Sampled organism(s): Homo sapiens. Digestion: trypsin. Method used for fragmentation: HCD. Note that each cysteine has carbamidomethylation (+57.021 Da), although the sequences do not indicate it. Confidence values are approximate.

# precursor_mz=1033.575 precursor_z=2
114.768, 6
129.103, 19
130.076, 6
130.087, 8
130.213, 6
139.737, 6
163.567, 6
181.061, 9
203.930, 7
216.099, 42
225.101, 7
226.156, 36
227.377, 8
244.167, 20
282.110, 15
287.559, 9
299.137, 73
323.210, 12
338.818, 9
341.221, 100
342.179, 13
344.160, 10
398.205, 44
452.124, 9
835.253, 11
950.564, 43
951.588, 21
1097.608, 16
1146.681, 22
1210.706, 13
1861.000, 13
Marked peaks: y2 = 244.167 | y3 = 341.221 | y10 = 1097.608 | y11 = 1210.706 | b2 = 216.099 | y1-18 = 129.103 | y1-17 = 130.087 | y2-18 = 226.156 | y3-18 = 323.210 | b3-18 = 299.137 | b4-18 = 398.205 | int. VQN = 342.179
Interpretation: SQTVQNVVLM(ox)PVSTPKPPK
ID confidence: 0.90
Modified residues: oxidation on M10
Molecular formula: C91H156N24O28S
Theoretical neutral mass: 2065.1242 Da
Share of listed intensity explained: 64%
Bonds covered: 5 of 18
Precursor neutral mass: 2065.135 Da
Residues the ladder does not order: S1-Q2, T3-V8, M10-K16, P18-K19